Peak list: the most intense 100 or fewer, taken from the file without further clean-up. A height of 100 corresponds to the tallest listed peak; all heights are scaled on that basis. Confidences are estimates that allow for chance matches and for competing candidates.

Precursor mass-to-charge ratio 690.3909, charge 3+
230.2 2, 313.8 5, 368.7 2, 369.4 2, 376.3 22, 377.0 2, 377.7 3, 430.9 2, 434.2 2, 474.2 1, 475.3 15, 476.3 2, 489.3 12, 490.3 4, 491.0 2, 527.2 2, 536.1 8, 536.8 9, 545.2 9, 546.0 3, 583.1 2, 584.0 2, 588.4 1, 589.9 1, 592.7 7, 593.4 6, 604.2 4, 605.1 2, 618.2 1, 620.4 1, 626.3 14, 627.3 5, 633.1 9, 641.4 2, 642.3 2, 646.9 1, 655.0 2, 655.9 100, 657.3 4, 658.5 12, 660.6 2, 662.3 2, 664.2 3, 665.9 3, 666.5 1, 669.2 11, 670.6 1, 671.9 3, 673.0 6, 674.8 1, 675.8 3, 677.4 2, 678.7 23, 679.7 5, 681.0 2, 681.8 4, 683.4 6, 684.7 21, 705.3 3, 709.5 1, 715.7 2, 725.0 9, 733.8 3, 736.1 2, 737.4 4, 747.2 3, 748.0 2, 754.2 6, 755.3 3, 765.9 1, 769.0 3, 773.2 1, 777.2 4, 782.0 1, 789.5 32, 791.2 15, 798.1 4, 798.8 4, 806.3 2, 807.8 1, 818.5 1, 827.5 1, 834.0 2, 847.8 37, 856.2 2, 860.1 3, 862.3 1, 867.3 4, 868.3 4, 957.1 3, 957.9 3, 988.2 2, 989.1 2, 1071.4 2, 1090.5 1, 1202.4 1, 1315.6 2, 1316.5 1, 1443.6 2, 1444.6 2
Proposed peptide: [+229.1629]-ENNC[+57.0215]LQTLLQHLK[+229.1629], near certain, 99%
Calculated mass: 2068.1505 Da; Precursor mass error: +0.2 ppm; Explained intensity: 30%; Bonds covered: 7 of 12; Source protein: Adenomatous polyposis coli protein (Apc, Q61315); Location: 656-668; Neutral mass: 2068.151 Da; Order not fixed by the main ion series: N2-C4, L5-T7
Peaks accounted for:
376.3: y1
489.3: y2
626.3: y3
313.8: y3^2+
377.7: y4^2+
491.0: y6^2+
856.2: y12^2+
747.2: b4
545.2: b7^2+
658.5: b9^2+
791.2: b11^2+
847.8: b12^2+
737.4: y4-NH3
684.7: precursor-H2O^3+
490.3: y2 M+1
627.3: y3 M+1

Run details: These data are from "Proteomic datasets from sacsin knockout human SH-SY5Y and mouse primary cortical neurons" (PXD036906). The sample analysed here came from Mus musculus. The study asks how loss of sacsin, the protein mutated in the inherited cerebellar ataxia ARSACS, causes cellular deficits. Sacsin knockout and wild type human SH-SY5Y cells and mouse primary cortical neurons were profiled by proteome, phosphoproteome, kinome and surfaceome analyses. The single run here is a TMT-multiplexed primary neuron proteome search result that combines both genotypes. Digestion of the proteins employed trypsin. Fragmentation mode: CID. Fragment m/z values are accurate only to about 0.5.